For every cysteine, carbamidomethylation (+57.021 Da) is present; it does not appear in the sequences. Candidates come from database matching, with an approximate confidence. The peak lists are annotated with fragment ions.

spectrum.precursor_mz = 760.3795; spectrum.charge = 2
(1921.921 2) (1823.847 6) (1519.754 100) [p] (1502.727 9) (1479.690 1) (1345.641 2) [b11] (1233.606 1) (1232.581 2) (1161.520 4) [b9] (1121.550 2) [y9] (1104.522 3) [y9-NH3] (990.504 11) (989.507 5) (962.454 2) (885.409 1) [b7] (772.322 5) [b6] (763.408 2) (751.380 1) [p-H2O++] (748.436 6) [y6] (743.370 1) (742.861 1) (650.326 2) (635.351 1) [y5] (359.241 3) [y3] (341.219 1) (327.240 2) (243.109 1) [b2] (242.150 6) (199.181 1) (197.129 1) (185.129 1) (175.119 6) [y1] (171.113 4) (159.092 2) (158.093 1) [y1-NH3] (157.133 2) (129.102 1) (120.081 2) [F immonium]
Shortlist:
1. NQREEDLFEALR, near certain
Modifications: none; Elemental formula: C64H102N20O23; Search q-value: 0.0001; Protein: NIMA-interacting protein TinC (BJF96_g4267, A0A2J8D4H3); Species: Verticillium dahliae; Measured neutral mass: 1518.744 Da

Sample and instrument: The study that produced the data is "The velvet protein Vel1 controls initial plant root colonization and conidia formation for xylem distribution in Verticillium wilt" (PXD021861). Sample organism: Verticillium dahliae JR2. Sample details: strain: JR2; material: mycelium; medium: potato dextrose medium; time: 72 h growth; extract: GFP-Trap affinity pull-down. Proteins were subjected to digestion with trypsin. These spectra were measured on Q Exactive HF. The software merged each recognised isotope cluster into one peak at charge 1.